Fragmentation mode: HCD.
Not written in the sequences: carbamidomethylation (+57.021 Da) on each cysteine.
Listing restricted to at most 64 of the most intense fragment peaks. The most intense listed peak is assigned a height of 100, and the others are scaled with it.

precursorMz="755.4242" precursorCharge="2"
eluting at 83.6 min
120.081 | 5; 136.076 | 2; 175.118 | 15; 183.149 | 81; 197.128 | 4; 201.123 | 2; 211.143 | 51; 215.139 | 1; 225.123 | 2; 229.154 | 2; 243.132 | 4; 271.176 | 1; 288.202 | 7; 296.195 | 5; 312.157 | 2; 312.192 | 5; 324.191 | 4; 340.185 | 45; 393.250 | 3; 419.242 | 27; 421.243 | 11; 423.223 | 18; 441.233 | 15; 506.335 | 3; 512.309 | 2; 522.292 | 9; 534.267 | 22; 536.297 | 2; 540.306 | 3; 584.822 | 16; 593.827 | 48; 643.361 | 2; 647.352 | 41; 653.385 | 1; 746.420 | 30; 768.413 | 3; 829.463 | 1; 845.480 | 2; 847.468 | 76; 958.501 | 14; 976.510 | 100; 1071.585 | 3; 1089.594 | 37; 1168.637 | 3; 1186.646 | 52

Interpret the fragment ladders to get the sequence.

The neutral mass is 1508.834 Da for the 2+ precursor at m/z 755.4242.

The y-ion series, read from the C-terminus, with a start of 19.018 (water plus a proton):
y1 175.118: +156.100 = R
y2 288.202: +113.084 = L/I
y3 419.242: +131.040 = M
y4 534.267: +115.025 = D
y5 647.352: +113.085 = L/I
y6 746.420: +99.068 = V
y7 847.468: +101.048 = T
y8 976.510: +129.042 = E
y9 1089.594: +113.084 = L/I
y10 1186.646: +97.052 = P
From the final y ion to the full peptide (MH+): 323.20 = a gap that this step does not resolve

b series, N-terminal end first, starting from the mass of a proton (1.007):
b(n) 225.123: +224.116 = a gap that this step does not resolve
b(n) 324.191: +99.068 = V
b(n) 421.243: +97.052 = P

These singly charged ions give only part of the sequence: <224.116>VPLETVLDMLR. L is written for L/I.

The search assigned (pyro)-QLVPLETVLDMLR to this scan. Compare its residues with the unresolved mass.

224.116: (pyro)-QL, 224.116 by calculation
Total: 1508.827 Da calculated, 1508.834 Da from the precursor.

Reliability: almost certain
Interpreted peaks: y1 175.12, int. PL-CO 183.15, a2 197.13, int. TV 201.12, int. PL 211.14, int. LE-CO 215.14, b2 225.12, int. LE 243.13, y2-NH3 271.18, y2 288.20, a3 296.20, b3 324.19, int. PLE 340.19, a4 393.25, y3 419.24, b4 421.24, int. PLET 441.23, y4 534.27, y9-H2O²⁺ 536.30, y10-H2O²⁺ 584.82, y10²⁺ 593.83, y11²⁺ 643.36, y5 647.35, int. PLETVL 653.39, y6 746.42, y7-H2O 829.46, b8-H2O 845.48, y7 847.47, y8-H2O 958.50, y8 976.51, y9-H2O 1071.59, y9 1089.59, y10-H2O 1168.64, y10 1186.65